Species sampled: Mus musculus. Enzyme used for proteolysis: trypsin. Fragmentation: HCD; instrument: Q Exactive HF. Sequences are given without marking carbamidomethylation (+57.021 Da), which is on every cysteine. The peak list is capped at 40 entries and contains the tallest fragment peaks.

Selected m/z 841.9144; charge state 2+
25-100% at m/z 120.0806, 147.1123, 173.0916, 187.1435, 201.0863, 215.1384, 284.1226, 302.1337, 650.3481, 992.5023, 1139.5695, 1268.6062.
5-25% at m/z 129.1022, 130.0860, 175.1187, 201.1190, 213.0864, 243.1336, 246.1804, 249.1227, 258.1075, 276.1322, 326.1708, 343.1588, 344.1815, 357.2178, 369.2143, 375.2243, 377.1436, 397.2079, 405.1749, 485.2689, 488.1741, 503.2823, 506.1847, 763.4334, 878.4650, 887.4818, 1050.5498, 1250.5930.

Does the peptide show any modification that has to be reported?
Nope.

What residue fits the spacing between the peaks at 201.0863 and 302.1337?
The difference is 101.0474, which corresponds to threonine (T), residue mass 101.0477.

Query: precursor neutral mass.
1681.814 Da, the result of (m/z minus 1.00728) times 2.

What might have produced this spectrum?
AETLEFNDIFQEVK
Confidence: 0.99

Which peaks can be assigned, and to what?
F immonium: 120.08
y1-H2O: 129.10
y1-NH3: 130.09
y1: 147.11
a2: 173.09
TL-CO internal: 187.14
b2: 201.09
TL internal: 215.14
LE internal: 243.13
y2: 246.18
QE internal: 258.11
FQ internal: 276.13
b3-H2O: 284.12
b3: 302.13
ETL-H2O internal: 326.17
NDI internal: 343.16
ETL internal: 344.18
y3: 375.22
FND internal: 377.14
b4-H2O: 397.21
FQE internal: 405.17
y4-H2O: 485.27
y4: 503.28
EFND internal: 506.18
y5: 650.35
y6: 763.43
y7: 878.47
y8: 992.50
y9: 1139.57
y10-H2O: 1250.59
y10: 1268.61